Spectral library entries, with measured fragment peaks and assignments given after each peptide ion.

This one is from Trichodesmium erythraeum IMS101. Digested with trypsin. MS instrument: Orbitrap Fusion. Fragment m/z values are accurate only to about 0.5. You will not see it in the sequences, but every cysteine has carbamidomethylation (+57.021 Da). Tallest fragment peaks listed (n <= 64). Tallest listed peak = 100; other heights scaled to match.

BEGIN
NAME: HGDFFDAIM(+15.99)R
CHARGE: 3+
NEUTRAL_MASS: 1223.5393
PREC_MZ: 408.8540
peak	Ion m/z	height	Annotation
1	136.1	100
2	137.1	22
3	137.6	19
4	138.1	8
5	143.1	10
6	171.1	11
7	175.1	44	y1
8	176.1	8
9	177.1	67	b2-H2O
10	178.0	11
11	180.0	8
12	195.1	9	b2
13	199.2	9
14	229.0	36	b4++
15	230.1	14
16	231.1	9
17	233.1	23
18	234.2	8
19	235.1	9
20	251.1	12
21	252.1	20
22	258.1	21
23	270.0	18
24	271.0	40
25	272.0	11
26	279.1	14
27	280.1	8
28	292.1	17	b3-H2O
29	310.1	26	b3
30	312.2	20
31	322.2	12	y2
32	327.2	13
33	336.1	15
34	347.0	12
35	371.2	25
36	372.2	8
37	389.1	11
38	401.2	8
39	404.2	8
40	429.1	19
41	430.2	8
42	435.2	10	y3
43	442.2	35
44	443.2	14
45	457.2	30	b4
46	458.2	11
47	459.2	35
48	460.2	21
49	501.3	21
50	556.2	15
51	557.3	39
52	558.3	9
53	559.3	9
54	573.2	38
55	574.3	36
56	575.3	14
57	584.2	9
58	614.4	12
59	742.4	19
60	743.4	28
61	744.4	18
62	855.5	9
63	858.4	15
64	859.4	10
END
Confidence: 0.98

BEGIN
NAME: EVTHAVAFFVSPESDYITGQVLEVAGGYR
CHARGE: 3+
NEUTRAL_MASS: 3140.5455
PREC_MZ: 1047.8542
peak	Ion m/z	height	Annotation
1	136.0	29	Imm-Y
2	175.1	20	y1
3	199.1	35
4	227.1	31
5	287.1	25
6	314.1	30
7	411.1	22
8	413.1	20
9	429.1	95
10	430.2	28
11	452.2	55	y4
12	453.2	26
13	520.2	23	b5-H2O
14	523.2	59	y5
15	538.2	35	b5
16	539.3	33
17	564.2	30
18	592.2	39
19	620.2	22
20	622.3	69	y6
21	627.2	20
22	637.4	43	b6
23	638.3	28
24	690.3	20	b7-H2O
25	705.3	23
26	708.3	59	b7
27	709.4	37
28	751.3	52	y7
29	752.4	35
30	753.4	24
31	775.3	24
32	776.3	22
33	792.3	31
34	827.5	22
35	828.4	22
36	855.4	82	b8
37	856.4	28	b8 13C
38	864.5	95	y8 or y16++
39	865.5	65
40	866.4	30
41	876.4	20
42	963.5	44	y9
43	964.5	51
44	992.4	20
45	1002.4	57	b9
46	1003.5	51
47	1091.5	31	y10
48	1092.5	28
49	1101.5	42	b10
50	1102.5	23	b10 13C
51	1103.6	22
52	1148.6	85	y11
53	1149.6	73	y11 13C
54	1150.6	28
55	1170.5	21	b11-H2O
56	1171.5	28	b11-NH3
57	1181.6	20
58	1188.6	29	b11
59	1189.5	37
60	1190.5	22
61	1249.6	97	y12
62	1250.6	100
63	1251.6	43
64	1363.7	20
END
Confidence: 0.99

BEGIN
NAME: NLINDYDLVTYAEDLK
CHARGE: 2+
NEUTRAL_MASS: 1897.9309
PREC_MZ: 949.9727
peak	Ion m/z	height	Annotation
1	136.1	16	Imm-Y
2	183.1	17
3	200.2	100	a2
4	201.1	22
5	213.1	8
6	228.1	61	b2
7	229.1	14
8	245.2	8
9	260.2	14	y2
10	261.1	8
11	282.1	10
12	284.1	9
13	316.2	11
14	341.2	31	b3
15	342.2	13
16	343.2	9
17	375.2	12	y3
18	376.2	8
19	394.1	8
20	401.1	9
21	436.2	16
22	466.2	8
23	478.0	9
24	491.2	8
25	504.3	14	y4
26	508.2	20
27	512.3	11
28	562.2	13
29	572.2	8
30	574.2	8
31	575.3	40	y5
32	576.3	12	y5 13C
33	603.2	8
34	604.1	11
35	621.3	13
36	691.2	9
37	720.3	8	y6-H2O
38	728.0	9
39	733.8	9
40	734.4	10
41	738.3	25	y6
42	739.3	20
43	821.4	12	y7-H2O
44	839.3	40	y7
45	840.4	24	y7 13C
46	841.4	8
47	852.4	15
48	853.3	9
49	854.9	14
50	866.4	12
51	867.0	16
52	898.3	8
53	938.5	25	y8
54	943.3	8	b8-H2O
55	967.3	9
56	1051.5	12	y9
57	1052.5	14
58	1053.6	11
59	1114.4	11
60	1166.5	11	y10
61	1167.6	11
62	1444.7	9	y12
63	1558.7	7	y13
64	1559.7	9
END
Confidence: 0.99